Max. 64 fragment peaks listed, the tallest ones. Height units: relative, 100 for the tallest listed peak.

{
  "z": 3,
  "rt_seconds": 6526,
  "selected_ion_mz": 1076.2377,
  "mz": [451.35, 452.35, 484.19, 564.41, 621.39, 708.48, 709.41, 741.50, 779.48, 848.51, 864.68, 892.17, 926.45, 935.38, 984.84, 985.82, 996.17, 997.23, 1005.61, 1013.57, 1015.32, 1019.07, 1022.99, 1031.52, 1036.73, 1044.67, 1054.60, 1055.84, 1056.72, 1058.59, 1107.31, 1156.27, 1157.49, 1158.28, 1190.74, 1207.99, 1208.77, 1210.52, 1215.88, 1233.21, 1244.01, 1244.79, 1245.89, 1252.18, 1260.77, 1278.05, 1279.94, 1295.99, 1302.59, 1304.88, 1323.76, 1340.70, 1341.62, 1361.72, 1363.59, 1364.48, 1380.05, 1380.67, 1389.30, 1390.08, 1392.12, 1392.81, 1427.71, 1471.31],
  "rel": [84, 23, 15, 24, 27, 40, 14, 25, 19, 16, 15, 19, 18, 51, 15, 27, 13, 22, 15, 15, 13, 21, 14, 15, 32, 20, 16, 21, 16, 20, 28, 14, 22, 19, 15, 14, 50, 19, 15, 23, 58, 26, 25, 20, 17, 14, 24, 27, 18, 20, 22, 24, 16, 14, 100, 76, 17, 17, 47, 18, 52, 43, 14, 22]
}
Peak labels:
- 451.35: y1
- 564.41: y2
- 621.39: y3
- 708.48: y4
- 779.48: y5
- 1054.60: y7
- 935.38: y15 2+
- 985.82: y16 2+
- 1107.31: y19 2+
- 1244.01: y22 2+
- 1363.59: y25 2+
- 1392.12: y26 2+
- 1022.99: b22 2+
- 1340.70: b15-H2O
- 1427.71: b16-H2O
- 864.68: b19-H2O 2+
- 741.50: y11 2+ or b8
- 452.35: y1 13C
- 709.41: y4 13C
- 1341.62: b15-H2O 13C
Putative IDs:
1) [+42.0106]-MLGTGPAAATTAATTSSNVSVLQQFASGLK[+304.2071] | secure, 99%
Chemical formula: C133[13C]7H233N35[15N]2O47S; Intensity explained: 41%; Backbone bonds with an ion: 13 of 29; Protein match: Serine/threonine-protein kinase mTOR (MTOR, P42345); Position in protein: 1-30; Organism: Homo sapiens; Neutral mass: 3225.691 Da

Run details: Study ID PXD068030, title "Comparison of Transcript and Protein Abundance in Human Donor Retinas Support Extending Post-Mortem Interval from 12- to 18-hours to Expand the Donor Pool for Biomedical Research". The sample was prepared from Homo sapiens. Sample details: material: retina (macular punch inferior to fovea); mixed in multiplex: post-mortem interval 12 h and 18 h, 7 donors; fraction: high pH fraction 31% acetonitrile. Cleavage enzyme: trypsin. Fragmentation by CID; spectra measured on Orbitrap Eclipse. Fragment m/z values are accurate only to about 0.5.